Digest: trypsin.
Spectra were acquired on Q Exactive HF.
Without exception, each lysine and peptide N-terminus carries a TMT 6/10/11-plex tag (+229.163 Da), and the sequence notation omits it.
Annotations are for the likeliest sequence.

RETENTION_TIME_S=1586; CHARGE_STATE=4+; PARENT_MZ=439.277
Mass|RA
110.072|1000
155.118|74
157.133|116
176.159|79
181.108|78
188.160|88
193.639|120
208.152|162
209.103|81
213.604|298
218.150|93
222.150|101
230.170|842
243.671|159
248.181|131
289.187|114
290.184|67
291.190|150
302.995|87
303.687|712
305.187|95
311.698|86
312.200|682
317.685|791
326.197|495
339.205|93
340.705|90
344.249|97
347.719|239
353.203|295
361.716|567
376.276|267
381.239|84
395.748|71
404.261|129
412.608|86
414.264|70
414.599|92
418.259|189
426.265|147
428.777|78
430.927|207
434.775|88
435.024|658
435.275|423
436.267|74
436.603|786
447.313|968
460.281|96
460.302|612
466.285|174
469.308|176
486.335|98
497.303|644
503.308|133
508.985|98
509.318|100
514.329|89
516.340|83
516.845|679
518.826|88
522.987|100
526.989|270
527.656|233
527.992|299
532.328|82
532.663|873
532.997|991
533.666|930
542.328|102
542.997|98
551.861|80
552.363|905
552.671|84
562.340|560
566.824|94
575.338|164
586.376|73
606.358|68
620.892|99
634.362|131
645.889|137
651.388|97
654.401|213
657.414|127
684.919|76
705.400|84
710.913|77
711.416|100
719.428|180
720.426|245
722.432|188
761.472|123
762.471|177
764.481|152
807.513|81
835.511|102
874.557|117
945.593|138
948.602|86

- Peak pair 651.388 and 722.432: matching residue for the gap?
  The step is 71.044; alanine (A) has residue mass 71.037 and matches it.

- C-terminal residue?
  Lysine [K].

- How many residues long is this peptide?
  A total of 10 residues.

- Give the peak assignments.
  376.276: y1 +K, 447.313: y2 +A, 562.340: y3 +D, 460.302: y4++ +K, 516.845: y5++ +I, 552.363: y6++ +A, 620.892: y7++ +H, 414.264: y7+++, 684.919: y9++ +GA, 193.639: b1++ +R, 222.150: b2++ +G, 514.329: b3 +A, 651.388: b4 +H, 326.197: b4++, 722.432: b5 +A, 361.716: b5++, 835.511: b6 +I, 418.259: b6++, 654.401: b8++ +KD, 436.603: b8+++, 460.281: b9+++ +A, 426.265: b2-NH3, 497.303: b3-NH3, 634.362: b4-NH3, 317.685: b4-NH3++, 705.400: b5-NH3, 353.203: b5-NH3++, 645.889: b8-NH3++, 486.335: a3, 807.513: a6, 434.775: precursor-H2O++++, 435.024: precursor-NH3++++, 181.108: internal-AH-CO, 209.103: internal-AH, 586.376: internal-IKD, 657.414: internal-AIKD, 110.072: immonium H, 230.170: cleaved tag, 414.599: y7+++ isotope, 435.275: precursor-NH3++++ isotope

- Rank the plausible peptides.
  {"RGAHAIKDAK": "99%"}

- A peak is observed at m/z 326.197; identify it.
  Ion b4++ is the peak at m/z 326.197: the first 4 residues (RGAH), charge 2+.

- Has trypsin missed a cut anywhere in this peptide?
  missed=2; after R1 and K7.

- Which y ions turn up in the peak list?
  y1, y2, y3, y4, y5, y6, y7 and y9.

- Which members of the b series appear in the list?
  b1, b2, b3, b4, b5, b6, b8 and b9.